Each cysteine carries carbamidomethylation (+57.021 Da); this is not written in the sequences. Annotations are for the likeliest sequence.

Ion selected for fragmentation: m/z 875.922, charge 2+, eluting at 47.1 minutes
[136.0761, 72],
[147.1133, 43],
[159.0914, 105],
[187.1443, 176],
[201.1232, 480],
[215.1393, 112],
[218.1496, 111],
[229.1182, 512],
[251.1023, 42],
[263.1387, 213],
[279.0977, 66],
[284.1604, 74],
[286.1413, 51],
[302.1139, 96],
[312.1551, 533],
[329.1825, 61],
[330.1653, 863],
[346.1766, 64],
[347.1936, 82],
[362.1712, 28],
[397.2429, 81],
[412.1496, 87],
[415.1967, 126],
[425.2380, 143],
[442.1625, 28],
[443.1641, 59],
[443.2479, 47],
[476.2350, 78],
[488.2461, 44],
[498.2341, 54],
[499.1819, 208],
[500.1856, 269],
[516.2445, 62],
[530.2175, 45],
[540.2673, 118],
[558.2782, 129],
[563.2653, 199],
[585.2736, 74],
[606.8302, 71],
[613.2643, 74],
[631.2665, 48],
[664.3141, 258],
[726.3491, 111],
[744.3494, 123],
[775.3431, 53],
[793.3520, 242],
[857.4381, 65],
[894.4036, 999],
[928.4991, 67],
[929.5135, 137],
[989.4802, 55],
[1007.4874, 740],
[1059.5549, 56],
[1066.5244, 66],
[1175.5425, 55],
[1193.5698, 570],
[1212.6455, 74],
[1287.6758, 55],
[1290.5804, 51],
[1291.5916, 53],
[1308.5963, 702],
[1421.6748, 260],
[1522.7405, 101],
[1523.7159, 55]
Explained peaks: 147.1133 y1, 218.1496 y2, 347.1936 y3, 476.2350 y4, 563.2653 y5, 664.3141 y6, 793.3520 y7, 894.4036 y8, 1007.4874 y9, 1193.5698 y10, 1308.5963 y11, 1421.6748 y12, 1522.7405 y13, 229.1182 b2, 330.1653 b3, 443.2479 b4, 558.2782 b5, 744.3494 b6, 857.4381 b7, 329.1825 y3-18, 775.3431 y7-18, 989.4802 y9-18, 1175.5425 y10-18, 1290.5804 y11-18, 312.1551 b3-18, 425.2380 b4-18, 540.2673 b5-18, 726.3491 b6-18, 201.1232 a2, 187.1443 internal-LT-28, 215.1393 internal-LT, 302.1139 internal-DW, 415.1967 internal-LDW, 516.2445 internal-TLDW, 159.0914 immonium W, 1291.5916 y11-18+i
Interpretation: DLTLDWLTETSEEAK (confidence 99%)
Modifications: none; From protein: Nuclear autoantigenic sperm protein (NASP, P49321); Protein positions: 200-214; Neutral mass: 1749.829 Da

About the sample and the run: The material is from Homo sapiens. Conditions of this sample: run type: fraction series; strain: Hep3B; material: cells; health: hepatocellular carcinoma; method: Q Exactive, data-dependent LC-MS/MS; fraction: fraction 3. For these spectra the fragmentation method was HCD.